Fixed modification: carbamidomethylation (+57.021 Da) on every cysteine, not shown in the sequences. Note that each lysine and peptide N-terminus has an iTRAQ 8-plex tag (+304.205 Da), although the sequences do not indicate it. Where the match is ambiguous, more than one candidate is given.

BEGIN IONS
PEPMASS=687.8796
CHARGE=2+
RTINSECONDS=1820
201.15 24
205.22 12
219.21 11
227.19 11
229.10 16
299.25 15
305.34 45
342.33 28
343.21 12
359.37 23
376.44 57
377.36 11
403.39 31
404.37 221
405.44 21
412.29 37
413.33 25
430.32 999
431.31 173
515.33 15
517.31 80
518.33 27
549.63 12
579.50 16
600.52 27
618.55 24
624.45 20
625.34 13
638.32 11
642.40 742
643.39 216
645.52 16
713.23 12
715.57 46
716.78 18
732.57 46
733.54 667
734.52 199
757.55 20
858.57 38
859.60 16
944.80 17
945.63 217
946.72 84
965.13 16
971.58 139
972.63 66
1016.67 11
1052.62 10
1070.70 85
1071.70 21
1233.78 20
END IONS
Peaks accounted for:
y3 +PSR	359.37
y4 +A	430.32
y6 +PD	642.40
y8 +TD	858.57
y9 +L	971.58
b1 +V	404.37
b2 +L	517.31
b3 +T	618.55
b4 +D	733.54
b6 +PD	945.63
b7 +A	1016.67
y3-17	342.33
y4-18	412.29
y6-18	624.45
b3-18	600.52
b4-18	715.57
a1	376.44
b1+i	405.44
y4+i	431.31
b2+i	518.33
y6+i	643.39
b4+i	734.52
y8+i	859.60
b6+i	946.72
y9+i	972.63
Ranking:
1. VLTDPDAPSR - near certain
Elemental formula: C52[13C]7H99N16[15N]O20
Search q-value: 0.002
Precursor neutral mass: 1373.745 Da
Cleavage: one end was not made by the enzyme

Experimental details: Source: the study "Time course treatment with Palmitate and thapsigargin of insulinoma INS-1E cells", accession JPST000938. The biological material was derived from Rattus rattus. The sample: material: INS-1E insulinoma cells; strain: INS-1E. Protease: trypsin. The mass spectrometer used was LTQ Orbitrap Velos, with CID as the fragmentation method. Fragment masses are of low resolution, good to about 0.5 m/z.